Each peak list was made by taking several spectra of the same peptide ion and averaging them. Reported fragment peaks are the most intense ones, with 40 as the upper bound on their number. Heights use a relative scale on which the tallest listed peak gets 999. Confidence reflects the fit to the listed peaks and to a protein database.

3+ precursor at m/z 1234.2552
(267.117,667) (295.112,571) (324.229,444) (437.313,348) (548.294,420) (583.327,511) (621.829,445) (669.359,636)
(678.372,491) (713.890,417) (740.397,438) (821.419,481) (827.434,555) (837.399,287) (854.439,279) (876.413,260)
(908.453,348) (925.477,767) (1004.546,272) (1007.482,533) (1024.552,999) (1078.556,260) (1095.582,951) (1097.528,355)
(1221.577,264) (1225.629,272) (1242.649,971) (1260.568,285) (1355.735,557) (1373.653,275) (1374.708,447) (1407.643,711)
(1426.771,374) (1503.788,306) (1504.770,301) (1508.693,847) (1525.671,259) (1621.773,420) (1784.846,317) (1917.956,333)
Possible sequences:
1) LGGAQEIANAVAFLASDEAAYITGETLHVN(deam)GGM(ox)YMV - 0.50
2) LGGAQEIANAVAFLASDEAAYITGETLHVN(deam)GGMYM(ox)V - 0.40
The fragments leave the site open.
Protein: 3-oxoacyl-[acyl-carrier-protein] reductase FabG (fabG, P0AEK2); Protein's organism: Escherichia coli
Ion assignments under the best match: 1525.671 -> y14+, 669.359 -> b7+, 740.397 -> b8+, 854.439 -> b9+, 925.477 -> b10+, 1024.552 -> b11+, 1095.582 -> b12+, 1242.649 -> b13+, 1355.735 -> b14+, 1426.771 -> b15+, 908.453 -> b10-NH3+, 1078.556 -> b12-NH3+, 1225.629 -> b13-NH3+, 267.117 -> internal YM-CO, 295.112 -> internal YM

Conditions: Sample origin: Escherichia coli. Peptide fragmentation: HCD.